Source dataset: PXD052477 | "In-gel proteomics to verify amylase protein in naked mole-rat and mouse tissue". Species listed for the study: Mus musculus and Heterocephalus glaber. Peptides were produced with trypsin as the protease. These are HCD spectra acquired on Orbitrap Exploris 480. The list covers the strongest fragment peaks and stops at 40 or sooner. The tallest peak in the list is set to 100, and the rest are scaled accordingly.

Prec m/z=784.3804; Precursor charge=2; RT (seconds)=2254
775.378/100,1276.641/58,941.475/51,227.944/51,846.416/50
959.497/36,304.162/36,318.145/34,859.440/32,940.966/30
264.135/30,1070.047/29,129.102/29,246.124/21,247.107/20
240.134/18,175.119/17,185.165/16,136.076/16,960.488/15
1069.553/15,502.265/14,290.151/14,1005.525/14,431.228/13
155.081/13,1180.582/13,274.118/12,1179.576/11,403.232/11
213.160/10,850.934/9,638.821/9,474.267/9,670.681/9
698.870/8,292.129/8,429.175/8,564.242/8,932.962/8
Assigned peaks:
* 175.119 = y1 +R
* 775.378 = y6
* 846.416 = y7 +A
* 959.497 = y8 +L
* 1179.576 = y10 +GY
* 1276.641 = y11 +P
* 638.821 = y11 2+
* 292.129 = b2 +QY
* 274.118 = b2-H2O
* 429.175 = b4-NH3
* 264.135 = a2
* 155.081 = internal PG
* 318.145 = internal YPG
* 431.228 = internal PGYL
* 502.265 = internal PGYLA
* 136.076 = imm. Y
* 1180.582 = y10 isotope
Best hit: QYPGYLAPETC[Propionamide]VR [more likely than not]
Observed mass: 1566.746 Da